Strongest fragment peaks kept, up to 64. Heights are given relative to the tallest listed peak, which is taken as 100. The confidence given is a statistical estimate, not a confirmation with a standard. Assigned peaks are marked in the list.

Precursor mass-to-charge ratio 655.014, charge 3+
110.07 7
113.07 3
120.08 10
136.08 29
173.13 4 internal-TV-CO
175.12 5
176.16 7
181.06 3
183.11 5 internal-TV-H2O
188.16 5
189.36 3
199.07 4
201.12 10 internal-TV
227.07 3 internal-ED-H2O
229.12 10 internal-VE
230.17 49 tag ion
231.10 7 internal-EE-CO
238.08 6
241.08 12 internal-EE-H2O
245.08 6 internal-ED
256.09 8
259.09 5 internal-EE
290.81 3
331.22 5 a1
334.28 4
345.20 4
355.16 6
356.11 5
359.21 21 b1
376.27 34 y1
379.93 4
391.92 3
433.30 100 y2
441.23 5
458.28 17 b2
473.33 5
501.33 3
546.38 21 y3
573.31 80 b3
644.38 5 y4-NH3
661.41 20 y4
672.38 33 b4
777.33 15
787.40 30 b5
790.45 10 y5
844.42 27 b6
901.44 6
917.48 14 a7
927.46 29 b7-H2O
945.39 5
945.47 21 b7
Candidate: [TMT6plex]-EVDVDGTVEEDLGK[TMT6plex]
Chance of being right: 99%
Other possibilities: none close
Mods: a TMT 6/10/11-plex tag on the N-terminus and a TMT 6/10/11-plex tag on K14
Chemical formula: C78[13C]8H141N17[15N]2O32
Monoisotopic mass: 1962.0199 Da
Bonds covered: 12 of 13
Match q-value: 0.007
Species: Homo sapiens
Specificity: one end was not made by the enzyme

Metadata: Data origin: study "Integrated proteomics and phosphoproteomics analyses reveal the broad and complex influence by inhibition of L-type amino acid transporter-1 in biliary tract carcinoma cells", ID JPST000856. The sample material stems from Homo sapiens. Sample conditions: strain: KKU-213; material: biliary tract cancer cells; extract: whole proteome. Protease for the digest: trypsin. Analysis was carried out on Q Exactive.